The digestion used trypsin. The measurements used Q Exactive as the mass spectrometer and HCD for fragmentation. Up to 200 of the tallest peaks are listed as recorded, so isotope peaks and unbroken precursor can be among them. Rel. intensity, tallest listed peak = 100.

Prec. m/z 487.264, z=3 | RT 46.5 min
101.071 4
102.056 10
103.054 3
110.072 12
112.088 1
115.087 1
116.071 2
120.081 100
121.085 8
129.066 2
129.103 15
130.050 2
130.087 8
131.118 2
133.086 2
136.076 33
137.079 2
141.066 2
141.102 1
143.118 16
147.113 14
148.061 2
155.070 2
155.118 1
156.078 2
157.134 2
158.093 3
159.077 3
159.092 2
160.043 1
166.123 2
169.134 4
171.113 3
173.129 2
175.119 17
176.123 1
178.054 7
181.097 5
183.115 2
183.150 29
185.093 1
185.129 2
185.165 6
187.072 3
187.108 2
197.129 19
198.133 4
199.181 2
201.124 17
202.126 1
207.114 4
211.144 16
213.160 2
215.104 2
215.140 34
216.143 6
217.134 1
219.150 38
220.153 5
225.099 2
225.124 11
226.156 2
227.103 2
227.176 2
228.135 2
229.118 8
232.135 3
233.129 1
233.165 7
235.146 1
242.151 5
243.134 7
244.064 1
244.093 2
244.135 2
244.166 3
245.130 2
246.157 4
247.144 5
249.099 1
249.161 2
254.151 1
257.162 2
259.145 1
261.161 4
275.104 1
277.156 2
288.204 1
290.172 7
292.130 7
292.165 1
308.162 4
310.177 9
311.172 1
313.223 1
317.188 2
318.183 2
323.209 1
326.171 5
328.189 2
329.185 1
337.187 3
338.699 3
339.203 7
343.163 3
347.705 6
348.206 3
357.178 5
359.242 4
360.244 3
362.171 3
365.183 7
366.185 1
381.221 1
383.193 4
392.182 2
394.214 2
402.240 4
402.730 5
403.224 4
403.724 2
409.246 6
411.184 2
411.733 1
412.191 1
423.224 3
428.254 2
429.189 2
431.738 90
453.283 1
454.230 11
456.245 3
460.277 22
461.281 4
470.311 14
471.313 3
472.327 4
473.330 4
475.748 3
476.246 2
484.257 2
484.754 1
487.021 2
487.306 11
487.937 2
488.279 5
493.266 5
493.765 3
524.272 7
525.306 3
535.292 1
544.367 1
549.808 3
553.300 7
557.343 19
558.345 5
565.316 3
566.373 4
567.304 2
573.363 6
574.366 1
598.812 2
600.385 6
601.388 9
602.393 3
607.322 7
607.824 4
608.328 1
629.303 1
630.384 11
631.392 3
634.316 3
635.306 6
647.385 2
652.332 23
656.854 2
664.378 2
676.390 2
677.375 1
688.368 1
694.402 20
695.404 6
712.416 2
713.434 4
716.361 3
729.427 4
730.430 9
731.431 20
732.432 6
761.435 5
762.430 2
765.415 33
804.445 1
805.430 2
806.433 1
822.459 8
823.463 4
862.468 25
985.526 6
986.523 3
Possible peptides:
1. FVDIYQHSPVVR: 99%
Mods: none | Share of listed intensity explained: 32% | Cleavages seen: 9 of 11 | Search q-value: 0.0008 | Order not shown by the fragments: P9-V11
Fragment assignments: 175.119 -> y1 +R; 470.311 -> y4 +PVV; 557.343 -> y5 +S; 694.402 -> y6 +H; 347.705 -> y6²⁺; 822.459 -> y7 +Q; 411.733 -> y7²⁺; 985.526 -> y8 +Y; 493.266 -> y8²⁺; 549.808 -> y9²⁺ +I; 607.322 -> y10²⁺ +D; 656.854 -> y11²⁺ +V; 247.144 -> b2 +FV; 362.171 -> b3 +D; 158.093 -> y1-NH3; 257.162 -> y2-NH3; 453.283 -> y4-NH3; 676.390 -> y6-H2O; 677.375 -> y6-NH3; 338.699 -> y6-H2O²⁺; 804.445 -> y7-H2O; 805.430 -> y7-NH3; 402.730 -> y7-H2O²⁺; 403.224 -> y7-NH3²⁺; 484.257 -> y8-H2O²⁺; 598.812 -> y10-NH3²⁺; 219.150 -> a2; 328.189 -> internal VDI; 392.182 -> internal DIY; 429.189 -> internal YQH; 101.071 -> immonium Q; 110.072 -> immonium H; 112.088 -> immonium R-NH3; 120.081 -> immonium F; 136.076 -> immonium Y; 121.085 -> immonium F M+1; 137.079 -> immonium Y M+1; 176.123 -> y1 M+1; 220.153 -> a2 M+1; 348.206 -> y6²⁺ M+1; 403.724 -> y7-NH3²⁺ M+1; 471.313 -> y4 M+1; 484.754 -> y8-H2O²⁺ M+1; 493.765 -> y8²⁺ M+1; 558.345 -> y5 M+1; 607.824 -> y10²⁺ M+1; 608.328 -> y10²⁺ M+2; 695.404 -> y6 M+1; 806.433 -> y7-NH3 M+1; 823.463 -> y7 M+1; 986.523 -> y8 M+1